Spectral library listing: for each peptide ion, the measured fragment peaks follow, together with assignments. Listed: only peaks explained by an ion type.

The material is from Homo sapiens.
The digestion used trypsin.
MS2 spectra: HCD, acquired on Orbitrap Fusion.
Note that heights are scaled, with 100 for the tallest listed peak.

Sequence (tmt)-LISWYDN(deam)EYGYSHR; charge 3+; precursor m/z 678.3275
[102.055,8] <imm(E)>
[110.071,22] <imm(H)>
[136.076,100] <imm(Y)>
[159.092,24] <imm(W)>
[175.119,28] <y1>
[230.170,36] <tag ion>
[312.177,7] <y2>
[343.254,16] <b1>
[394.125,7] <internal YDN(deam)>
[399.209,14] <y3>
[456.339,23] <b2>
[525.359,10] <b3-H2O>
[543.370,51] <b3>
[562.274,12] <y4>
[619.295,59] <y5>
[701.456,12] <a4>
[711.440,12] <b4-H2O>
[729.451,50] <b4>
[782.358,43] <y6>
[892.518,12] <b5>
[911.397,19] <y7>
[1007.546,16] <b6>
[1026.428,20] <y8>
[1122.570,20] <b7>
[1141.457,22] <y9>
[1251.609,13] <b8>
[1304.516,8] <y10>
ID confidence: 0.99